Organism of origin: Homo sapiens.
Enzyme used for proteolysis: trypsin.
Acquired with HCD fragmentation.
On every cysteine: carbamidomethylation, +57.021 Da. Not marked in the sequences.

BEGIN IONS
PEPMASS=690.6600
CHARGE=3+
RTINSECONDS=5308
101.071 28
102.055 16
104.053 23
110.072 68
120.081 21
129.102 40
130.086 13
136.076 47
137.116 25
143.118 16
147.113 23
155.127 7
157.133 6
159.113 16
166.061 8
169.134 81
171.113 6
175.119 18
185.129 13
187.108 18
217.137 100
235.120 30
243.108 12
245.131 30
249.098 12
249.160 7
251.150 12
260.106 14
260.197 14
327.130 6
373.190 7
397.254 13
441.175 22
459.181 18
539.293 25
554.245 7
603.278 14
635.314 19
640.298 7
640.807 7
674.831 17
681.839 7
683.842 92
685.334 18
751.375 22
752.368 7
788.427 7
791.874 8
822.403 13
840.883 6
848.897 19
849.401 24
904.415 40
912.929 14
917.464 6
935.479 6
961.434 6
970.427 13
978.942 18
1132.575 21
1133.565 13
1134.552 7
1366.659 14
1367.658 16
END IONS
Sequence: IMQN(+0.98)TDPHSQEYVEHLK
How sure: 55%
Other possibilities: IMQNTDPHSQEYVEHLK isolated at M+1, probability 40%; IMQ(+0.98)NTDPHSQEYVEHLK, probability 5%
Matched peaks for the leading candidate:
217.137	a2
683.842	y11^2+
110.072	imm(H)
136.076	imm(Y)
129.102	y1-H2O
904.415	y15-H2O^2+
235.120	int. PH
245.131	b2
101.071	imm(Q)
849.401	y14^2+
104.053	imm(M)
147.113	y1
1132.575	y9
635.314	y10^2+
978.942	y16^2+
674.831	y11-H2O^2+
1367.658	y11 isotope
102.055	imm(E)
1366.659	y11
260.197	y2
260.106	int. MQ
970.427	y16-NH3^2+
130.086	y1-NH3
397.254	y3
251.150	int. HL
791.874	y13^2+
373.190	b3
788.427	y6
840.883	y14-NH3^2+
917.464	y7